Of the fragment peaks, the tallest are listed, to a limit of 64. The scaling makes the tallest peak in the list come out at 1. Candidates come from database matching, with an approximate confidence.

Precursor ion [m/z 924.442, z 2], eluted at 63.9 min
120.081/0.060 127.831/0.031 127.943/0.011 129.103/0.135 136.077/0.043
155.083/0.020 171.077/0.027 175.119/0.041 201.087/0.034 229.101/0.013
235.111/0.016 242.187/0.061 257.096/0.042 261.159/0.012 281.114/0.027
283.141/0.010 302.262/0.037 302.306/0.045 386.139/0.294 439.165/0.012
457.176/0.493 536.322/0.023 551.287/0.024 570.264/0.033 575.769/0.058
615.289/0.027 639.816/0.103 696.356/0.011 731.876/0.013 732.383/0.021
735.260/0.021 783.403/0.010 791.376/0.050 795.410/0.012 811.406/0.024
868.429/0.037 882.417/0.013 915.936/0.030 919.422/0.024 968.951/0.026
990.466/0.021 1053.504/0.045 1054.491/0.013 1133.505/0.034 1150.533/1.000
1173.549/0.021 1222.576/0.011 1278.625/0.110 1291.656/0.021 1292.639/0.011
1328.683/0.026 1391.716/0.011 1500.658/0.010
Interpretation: C(pyrocam)LEALKPGNC(cam)GEYVVR [0.75]
Neutral mass: 1846.869 Da
Fragment annotation:
- y1, 175.119
- y4, 536.322
- y7, 882.417
- y10, 1150.533
- y10^2, 575.769
- y11, 1278.625
- y11^2, 639.816
- y12, 1391.716
- y12^2, 696.356
- y13^2, 731.876
- b2, 257.096
- b3, 386.139
- b4, 457.176
- b5, 570.264
- b7, 795.410
- y10-NH3, 1133.505
- b4-H2O, 439.165
- a2, 229.101
- p-NH3^2, 915.936
- int PG, 155.083
- int EA, 201.087
- int LK, 242.187
- Y immonium, 136.077
- y13^2 13C, 732.383

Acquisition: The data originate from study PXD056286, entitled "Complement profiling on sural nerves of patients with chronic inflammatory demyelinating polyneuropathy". Taxonomy: Homo sapiens. The sample: material: sural nerve. The proteins were cleaved with trypsin. Instrument = Q Exactive HF; fragmentation = HCD.